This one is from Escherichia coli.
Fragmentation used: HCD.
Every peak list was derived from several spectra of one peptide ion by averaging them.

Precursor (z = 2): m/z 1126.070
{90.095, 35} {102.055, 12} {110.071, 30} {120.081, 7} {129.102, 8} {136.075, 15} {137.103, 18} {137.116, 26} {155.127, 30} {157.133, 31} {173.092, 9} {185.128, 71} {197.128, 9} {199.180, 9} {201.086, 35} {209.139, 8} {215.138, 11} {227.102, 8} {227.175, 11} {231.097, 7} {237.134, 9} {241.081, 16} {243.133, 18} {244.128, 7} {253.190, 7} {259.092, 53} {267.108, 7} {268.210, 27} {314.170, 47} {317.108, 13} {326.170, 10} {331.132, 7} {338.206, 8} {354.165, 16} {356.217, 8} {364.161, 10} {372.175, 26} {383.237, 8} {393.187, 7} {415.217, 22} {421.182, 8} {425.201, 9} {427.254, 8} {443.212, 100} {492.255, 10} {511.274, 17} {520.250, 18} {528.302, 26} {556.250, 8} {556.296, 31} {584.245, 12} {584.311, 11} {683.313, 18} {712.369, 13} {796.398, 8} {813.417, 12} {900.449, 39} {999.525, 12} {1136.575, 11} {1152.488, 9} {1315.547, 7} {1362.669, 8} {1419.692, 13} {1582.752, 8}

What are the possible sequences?
LAEEIIYGPEHVSTGASNDIK(+8)
How sure: 99%

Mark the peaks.
immonium E at 102.055 | immonium H at 110.071 | immonium Y at 136.075 | y1-H2O at 137.116 | y1 at 155.127 | a2 at 157.133 | int(AE-CO) at 173.092 | b2 at 185.128 | int(II-CO) at 199.180 | int(AE) at 201.086 | int(HV-CO) at 209.139 | int(EI-CO) at 215.138 | int(PE) at 227.102 | int(II) at 227.175 | int(EE-CO) at 231.097 | int(HV) at 237.134 | int(EE-H2O) at 241.081 | int(EI) at 243.133 | int(EE) at 259.092 | int(EH) at 267.108 | y2 at 268.210 | b3 at 314.170 | int(SND) at 317.108 | int(EII-H2O) at 338.206 | int(EEI-H2O) at 354.165 | int(EII) at 356.217 | int(PEH) at 364.161 | int(EEI) at 372.175 | y3 at 383.237 | a4 at 415.217 | int(GPEH) at 421.182 | b4-H2O at 425.201 | b4 at 443.212 | a5 at 528.302 | b5 at 556.296 | y5 at 584.311 | y7 at 712.369 | y8-NH3 at 796.398 | y8 at 813.417 | y9 at 900.449 | y10 at 999.525 | y11 at 1136.575 | y13 at 1362.669 | y14 at 1419.692 | y15 at 1582.752

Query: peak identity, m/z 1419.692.
It is y14 at m/z 1419.692: the last 14 residues (GPEHVSTGASNDIK), charge 1+.